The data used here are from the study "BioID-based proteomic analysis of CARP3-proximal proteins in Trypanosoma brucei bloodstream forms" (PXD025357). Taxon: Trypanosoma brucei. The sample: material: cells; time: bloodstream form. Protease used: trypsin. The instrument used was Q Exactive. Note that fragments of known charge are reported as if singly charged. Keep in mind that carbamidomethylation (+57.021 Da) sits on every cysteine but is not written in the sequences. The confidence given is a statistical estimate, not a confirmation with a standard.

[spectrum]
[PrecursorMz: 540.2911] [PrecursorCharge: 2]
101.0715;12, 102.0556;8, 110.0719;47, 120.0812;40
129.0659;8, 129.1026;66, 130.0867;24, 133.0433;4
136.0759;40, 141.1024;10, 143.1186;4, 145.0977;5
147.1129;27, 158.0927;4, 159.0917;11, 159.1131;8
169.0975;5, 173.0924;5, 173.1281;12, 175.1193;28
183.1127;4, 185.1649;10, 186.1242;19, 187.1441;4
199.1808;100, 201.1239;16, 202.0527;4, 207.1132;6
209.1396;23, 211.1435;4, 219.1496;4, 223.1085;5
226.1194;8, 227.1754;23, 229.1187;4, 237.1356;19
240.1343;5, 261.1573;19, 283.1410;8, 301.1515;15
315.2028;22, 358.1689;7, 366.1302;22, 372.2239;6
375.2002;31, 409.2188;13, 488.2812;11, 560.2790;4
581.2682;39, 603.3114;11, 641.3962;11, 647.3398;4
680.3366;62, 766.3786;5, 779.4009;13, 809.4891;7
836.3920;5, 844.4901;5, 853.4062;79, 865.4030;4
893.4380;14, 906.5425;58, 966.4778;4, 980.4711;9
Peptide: IISYDINNK (0.99)
Modified residues: none | Error: +1.6 ppm | Bonds covered: 8 of 8 | Organism: Trypanosoma brucei | Observed mass: 1078.568 Da
Fragment matches:
y1-H2O 129.1026
y1-NH3 130.0867
imm. Y 136.0759
y1 147.1129
a2 199.1808
b2 227.1754
y2 261.1573
y3-NH3 358.1689
internal SYD 366.1302
y3 375.2002
y4 488.2812
y5 603.3114
y6 766.3786
y7-NH3 836.3920
y7 853.4062
y8 966.4778